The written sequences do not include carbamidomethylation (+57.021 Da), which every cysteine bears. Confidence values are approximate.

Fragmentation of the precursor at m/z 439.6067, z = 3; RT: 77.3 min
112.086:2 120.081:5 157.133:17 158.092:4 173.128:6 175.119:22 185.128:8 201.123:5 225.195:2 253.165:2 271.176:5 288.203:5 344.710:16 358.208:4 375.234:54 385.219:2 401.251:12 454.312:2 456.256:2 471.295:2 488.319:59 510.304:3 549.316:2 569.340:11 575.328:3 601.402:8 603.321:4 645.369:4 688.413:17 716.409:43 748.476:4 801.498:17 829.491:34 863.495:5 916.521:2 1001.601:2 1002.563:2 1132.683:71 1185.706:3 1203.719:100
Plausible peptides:
1. LALRDFLISLR (99%)
Modifications: none; Formula: C61H105N17O15; Calculated monoisotopic mass: 1315.7976 Da; Mass error: +0.5 ppm; Matched intensity: 91%; Source protein: Importin N-terminal domain-containing protein (SMACR_02502, A0A8S8ZG42); Measured neutral mass: 1315.798 Da
Ions assigned: R-NH3 immonium 112.09; F immonium 120.08; a2 157.13; y1-NH3 158.09; internal-IS-CO 173.13; y1 175.12; b2 185.13; internal-IS 201.12; y2-NH3 271.18; y2 288.20; y3-NH3 358.21; y3 375.23; internal-LRD 385.22; b4 454.31; internal-ALRD 456.26; y4-NH3 471.30; y4 488.32; y8²⁺ 510.30; b5 569.34; y5 601.40; a6 688.41; b6 716.41; y6 748.48; a7 801.50; b7 829.49; y7 863.50; y8-NH3 1002.56; y9 1132.68; y10-H2O 1185.71; y10 1203.72

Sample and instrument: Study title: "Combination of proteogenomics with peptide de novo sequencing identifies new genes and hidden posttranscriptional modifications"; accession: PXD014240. Sample organism: Sordaria macrospora. Experimental condition: strain: R19027 (wild type); genotype: wild type; genome: PRJNA391581; material: mycelium; time: 7 days; medium: BMM liquid medium; method: trypsin digestion, pH 8. Proteins were proteolysed with trypsin.